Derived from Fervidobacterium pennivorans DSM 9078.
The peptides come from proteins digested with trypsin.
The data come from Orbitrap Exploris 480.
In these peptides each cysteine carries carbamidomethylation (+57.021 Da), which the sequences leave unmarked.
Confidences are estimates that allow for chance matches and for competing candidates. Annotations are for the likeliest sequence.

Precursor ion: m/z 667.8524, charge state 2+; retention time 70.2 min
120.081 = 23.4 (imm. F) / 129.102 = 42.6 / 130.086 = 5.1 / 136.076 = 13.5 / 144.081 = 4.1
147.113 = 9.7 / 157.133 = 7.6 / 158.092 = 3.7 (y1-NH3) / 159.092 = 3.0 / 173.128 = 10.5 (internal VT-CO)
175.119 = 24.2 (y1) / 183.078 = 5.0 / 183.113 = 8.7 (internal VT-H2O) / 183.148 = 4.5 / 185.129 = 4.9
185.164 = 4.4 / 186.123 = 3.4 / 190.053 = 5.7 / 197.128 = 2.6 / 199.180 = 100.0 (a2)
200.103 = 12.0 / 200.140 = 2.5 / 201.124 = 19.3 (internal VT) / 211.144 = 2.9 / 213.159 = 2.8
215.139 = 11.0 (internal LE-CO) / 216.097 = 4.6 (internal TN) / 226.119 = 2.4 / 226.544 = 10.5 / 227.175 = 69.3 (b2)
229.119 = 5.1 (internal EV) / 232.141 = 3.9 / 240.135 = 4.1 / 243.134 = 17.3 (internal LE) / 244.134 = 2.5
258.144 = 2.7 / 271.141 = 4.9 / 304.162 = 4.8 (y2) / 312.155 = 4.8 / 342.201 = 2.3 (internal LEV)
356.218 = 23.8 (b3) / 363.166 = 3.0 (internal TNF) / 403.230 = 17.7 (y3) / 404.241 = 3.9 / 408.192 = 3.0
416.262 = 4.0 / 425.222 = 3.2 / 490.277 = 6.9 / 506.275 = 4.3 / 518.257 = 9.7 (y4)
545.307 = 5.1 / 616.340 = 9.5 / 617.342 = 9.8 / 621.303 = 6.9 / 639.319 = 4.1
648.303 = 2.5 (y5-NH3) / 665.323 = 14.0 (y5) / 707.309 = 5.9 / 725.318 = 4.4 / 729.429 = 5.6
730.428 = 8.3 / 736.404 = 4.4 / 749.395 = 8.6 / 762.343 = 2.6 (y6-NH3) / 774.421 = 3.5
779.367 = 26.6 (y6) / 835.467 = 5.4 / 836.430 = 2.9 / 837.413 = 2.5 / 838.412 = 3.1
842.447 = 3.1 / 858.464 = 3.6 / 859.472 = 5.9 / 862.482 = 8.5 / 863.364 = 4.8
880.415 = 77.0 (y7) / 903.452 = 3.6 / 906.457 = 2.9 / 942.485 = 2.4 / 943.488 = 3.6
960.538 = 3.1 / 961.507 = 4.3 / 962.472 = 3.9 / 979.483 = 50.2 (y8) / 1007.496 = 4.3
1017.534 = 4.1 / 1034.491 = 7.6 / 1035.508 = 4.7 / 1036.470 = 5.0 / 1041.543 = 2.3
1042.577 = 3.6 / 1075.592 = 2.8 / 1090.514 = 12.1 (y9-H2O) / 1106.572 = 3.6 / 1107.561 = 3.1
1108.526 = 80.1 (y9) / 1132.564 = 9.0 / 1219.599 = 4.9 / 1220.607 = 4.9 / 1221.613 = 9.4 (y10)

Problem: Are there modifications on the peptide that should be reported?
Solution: The answer is no.

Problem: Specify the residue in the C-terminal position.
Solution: Arginine (R).

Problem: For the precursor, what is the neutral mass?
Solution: First m/z − 1.00728, then × 2: 1333.690 Da.

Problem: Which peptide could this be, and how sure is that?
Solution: LLEVTNFDVER (prob. 99%)